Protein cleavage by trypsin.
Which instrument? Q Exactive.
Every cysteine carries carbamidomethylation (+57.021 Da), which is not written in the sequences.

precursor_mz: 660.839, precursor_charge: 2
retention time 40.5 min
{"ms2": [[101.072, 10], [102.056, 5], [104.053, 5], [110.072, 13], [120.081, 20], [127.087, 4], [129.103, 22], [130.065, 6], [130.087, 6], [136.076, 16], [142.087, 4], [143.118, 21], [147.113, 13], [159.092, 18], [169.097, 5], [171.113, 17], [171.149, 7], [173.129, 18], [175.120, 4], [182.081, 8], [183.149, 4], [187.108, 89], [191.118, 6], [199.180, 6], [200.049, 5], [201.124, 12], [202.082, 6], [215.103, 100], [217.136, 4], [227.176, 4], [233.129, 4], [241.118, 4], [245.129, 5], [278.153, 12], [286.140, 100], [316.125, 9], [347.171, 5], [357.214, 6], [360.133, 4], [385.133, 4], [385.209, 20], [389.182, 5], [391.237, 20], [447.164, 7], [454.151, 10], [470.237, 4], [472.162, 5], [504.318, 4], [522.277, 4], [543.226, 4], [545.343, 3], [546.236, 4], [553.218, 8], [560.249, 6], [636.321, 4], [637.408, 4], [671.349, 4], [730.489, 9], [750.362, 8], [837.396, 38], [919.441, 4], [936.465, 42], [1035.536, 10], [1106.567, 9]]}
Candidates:
1. DVAVVSNNMLMK (99%)
Elemental formula: C55H97N15O18S2; Monoisotopic mass: 1319.6577 Da; Share of listed intensity explained: 68%; Cleavages seen: 10 of 11; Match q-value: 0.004
Labelled peaks:
- 104.053: Imm-M
- 129.103: y1-H2O
- 130.087: y1-NH3
- 143.118: int(VA-CO)
- 147.113: y1
- 171.113: int(VA)
- 187.108: a2
- 202.082: int(SN)
- 215.103: b2
- 278.153: y2
- 286.140: b3
- 316.125: int(SNN)
- 357.214: a4
- 360.133: int(NNM)
- 385.209: b4
- 391.237: y3
- 447.164: int(SNNM)
- 522.277: y4
- 636.321: y5
- 750.362: y6
- 837.396: y7
- 919.441: y8-NH3
- 936.465: y8
- 1035.536: y9
- 1106.567: y10